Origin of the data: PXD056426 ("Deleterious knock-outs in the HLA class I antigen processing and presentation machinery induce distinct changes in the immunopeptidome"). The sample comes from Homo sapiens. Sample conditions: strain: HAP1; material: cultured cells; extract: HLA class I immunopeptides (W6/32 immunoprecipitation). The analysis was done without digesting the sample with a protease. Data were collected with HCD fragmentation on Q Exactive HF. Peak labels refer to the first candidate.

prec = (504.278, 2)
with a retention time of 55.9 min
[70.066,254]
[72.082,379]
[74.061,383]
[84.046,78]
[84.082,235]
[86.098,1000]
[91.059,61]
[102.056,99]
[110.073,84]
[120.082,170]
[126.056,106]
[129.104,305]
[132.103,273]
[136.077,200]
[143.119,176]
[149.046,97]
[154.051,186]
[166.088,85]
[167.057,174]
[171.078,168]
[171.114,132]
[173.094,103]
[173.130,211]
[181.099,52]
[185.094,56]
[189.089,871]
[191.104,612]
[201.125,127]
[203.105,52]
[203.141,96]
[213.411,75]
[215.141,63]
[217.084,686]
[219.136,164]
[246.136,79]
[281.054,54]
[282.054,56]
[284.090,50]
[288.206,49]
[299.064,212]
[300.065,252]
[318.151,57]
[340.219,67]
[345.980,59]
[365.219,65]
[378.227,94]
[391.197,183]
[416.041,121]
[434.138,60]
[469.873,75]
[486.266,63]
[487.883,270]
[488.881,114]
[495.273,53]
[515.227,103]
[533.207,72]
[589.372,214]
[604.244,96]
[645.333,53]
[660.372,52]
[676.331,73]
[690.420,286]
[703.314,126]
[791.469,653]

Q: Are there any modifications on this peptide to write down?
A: No.

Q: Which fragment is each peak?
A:
y1	132.103
y2	219.136
y5	589.372
y6	690.420
y7	791.469
b2	217.084
b6	676.331
y2-H2O	201.125
a2	189.089
parent-H2O^2+	495.273
T immonium	74.061
E-H2O immonium	84.046
L/I immonium	86.098
E immonium	102.056

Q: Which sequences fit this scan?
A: {"SETTTRISL": 0.99}

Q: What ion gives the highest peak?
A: Identity of m/z 86.098: L/I immonium - the immonium ion of leucine or isoleucine.

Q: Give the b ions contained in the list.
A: b2 and b6.

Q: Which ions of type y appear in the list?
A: y1, y2, y5, y6 and y7.

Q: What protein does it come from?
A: FIGNL1-interacting regulator of recombination and mitosis (FIRRM, Q9NSG2), residues 371 to 379.